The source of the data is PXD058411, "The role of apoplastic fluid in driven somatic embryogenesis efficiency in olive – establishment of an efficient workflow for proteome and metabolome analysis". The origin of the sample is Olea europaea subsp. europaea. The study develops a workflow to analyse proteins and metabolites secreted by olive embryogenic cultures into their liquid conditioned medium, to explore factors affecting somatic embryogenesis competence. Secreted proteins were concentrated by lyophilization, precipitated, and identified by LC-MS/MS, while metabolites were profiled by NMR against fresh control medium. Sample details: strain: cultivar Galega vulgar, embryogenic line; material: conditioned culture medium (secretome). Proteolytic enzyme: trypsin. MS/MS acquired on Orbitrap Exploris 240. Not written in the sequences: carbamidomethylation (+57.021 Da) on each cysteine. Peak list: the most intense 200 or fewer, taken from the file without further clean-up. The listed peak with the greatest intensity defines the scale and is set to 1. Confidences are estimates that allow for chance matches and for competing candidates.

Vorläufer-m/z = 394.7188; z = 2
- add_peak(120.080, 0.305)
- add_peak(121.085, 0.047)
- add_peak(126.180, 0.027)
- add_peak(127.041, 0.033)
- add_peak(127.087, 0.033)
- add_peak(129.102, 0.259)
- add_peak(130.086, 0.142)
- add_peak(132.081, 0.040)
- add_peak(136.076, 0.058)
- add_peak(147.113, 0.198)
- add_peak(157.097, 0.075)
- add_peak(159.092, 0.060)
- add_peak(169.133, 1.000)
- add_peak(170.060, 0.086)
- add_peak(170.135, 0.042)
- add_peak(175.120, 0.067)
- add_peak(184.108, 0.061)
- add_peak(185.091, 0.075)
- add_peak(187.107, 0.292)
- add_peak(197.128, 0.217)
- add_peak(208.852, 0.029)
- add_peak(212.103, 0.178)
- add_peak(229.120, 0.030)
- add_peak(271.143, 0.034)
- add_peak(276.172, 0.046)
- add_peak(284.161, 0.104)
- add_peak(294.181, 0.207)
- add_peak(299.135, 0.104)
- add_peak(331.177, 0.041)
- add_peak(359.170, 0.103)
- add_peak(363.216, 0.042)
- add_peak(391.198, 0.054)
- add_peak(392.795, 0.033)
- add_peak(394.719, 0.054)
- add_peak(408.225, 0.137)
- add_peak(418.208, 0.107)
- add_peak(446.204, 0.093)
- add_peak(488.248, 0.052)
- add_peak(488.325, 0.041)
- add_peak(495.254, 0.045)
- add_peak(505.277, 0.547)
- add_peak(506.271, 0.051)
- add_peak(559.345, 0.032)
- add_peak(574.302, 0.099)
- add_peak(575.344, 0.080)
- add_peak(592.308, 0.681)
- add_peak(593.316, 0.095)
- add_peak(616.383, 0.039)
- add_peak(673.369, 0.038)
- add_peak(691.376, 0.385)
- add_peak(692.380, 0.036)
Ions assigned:
imm. F 120.08
imm. F 13C 121.09
y1-H2O 129.10
y1-NH3 130.09
y1 147.11
int. SP-CO 157.10
a2 169.13
a2 13C 170.14
int. PN-CO 184.11
int. SP 185.09
int. VS 187.11
b2 197.13
int. PN 212.10
y2-H2O 276.17
b3 284.16
y2 294.18
int. SPN 299.14
int. PNF 359.17
y3-NH3 391.20
precursor 2+ 394.72
y3 408.23
int. SPNF 446.20
y4-NH3 488.25
b5 495.25
y4 505.28
y5-H2O 574.30
y5 592.31
y5 13C 593.32
y6-H2O 673.37
y6 691.38
y6 13C 692.38
Shortlist:
- PVSPNFK (prob. 99%)
Chemical formula: C37H57N9O10
Calculated monoisotopic mass: 787.4228 Da
Precursor error: +0.3 ppm
Matched intensity: 86%
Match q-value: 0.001
Source protein: DUF7705 domain-containing protein (OLEA9_A024198, A0A8S0PMU4)
Position in protein: 262-268
Precursor neutral mass: 787.423 Da
Cleavage: one end was not made by the enzyme
Order not shown by the fragments: none